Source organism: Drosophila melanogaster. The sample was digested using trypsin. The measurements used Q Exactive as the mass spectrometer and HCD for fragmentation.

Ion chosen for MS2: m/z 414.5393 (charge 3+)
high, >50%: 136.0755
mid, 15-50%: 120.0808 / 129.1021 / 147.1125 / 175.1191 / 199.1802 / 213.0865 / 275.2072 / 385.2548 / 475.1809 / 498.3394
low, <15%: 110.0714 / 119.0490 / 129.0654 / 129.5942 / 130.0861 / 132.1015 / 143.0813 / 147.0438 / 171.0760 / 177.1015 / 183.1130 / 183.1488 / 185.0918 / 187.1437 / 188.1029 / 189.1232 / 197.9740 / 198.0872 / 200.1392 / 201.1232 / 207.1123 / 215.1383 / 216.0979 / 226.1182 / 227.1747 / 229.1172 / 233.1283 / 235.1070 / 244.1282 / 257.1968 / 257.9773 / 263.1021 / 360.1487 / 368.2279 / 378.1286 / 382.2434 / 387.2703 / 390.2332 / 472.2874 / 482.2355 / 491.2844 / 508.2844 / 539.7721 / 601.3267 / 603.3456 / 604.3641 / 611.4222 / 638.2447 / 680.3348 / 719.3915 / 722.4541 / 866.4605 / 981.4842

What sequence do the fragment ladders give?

With m/z 414.5393 and charge 3+, the precursor has a neutral mass of 1240.596 Da.

y series, read from the C-terminus, starting from water plus a proton (19.018):
y1 147.1125: +128.0947 = K
y2 275.2072: +128.0947 = K
y3 390.2332: +115.0260 = D
y4 491.2844: +101.0512 = T
y5 604.3641: +113.0797 = L/I
y6 719.3915: +115.0274 = D
y7 866.4605: +147.0690 = F
y8 981.4842: +115.0237 = D
Delta (MH+ - last y): 260.12 = a gap that may be L/I + M(+15.99), or P + Y (this step gives no order)

Partial sequence: (260.12 Da)DFDLTDKK. Mass does not tell L from I, so L stands for either.

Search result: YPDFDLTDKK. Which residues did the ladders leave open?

The gap of 260.12 is YP, calculated 260.116.
The peptide's calculated mass is 1240.598 Da.

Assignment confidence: almost certain
Ions assigned:
imm F	120.08
y1-H2O	129.10
y2-NH3^2+	129.59
y1-NH3	130.09
imm Y	136.08
y1	147.11
a2	233.13
y2-H2O	257.20
y2	275.21
internal-DFD	378.13
y3	390.23
internal-PDFD	475.18
y4	491.28
y9^2+	539.77
y5	604.36
b5	638.24
y6	719.39
y7	866.46
y8	981.48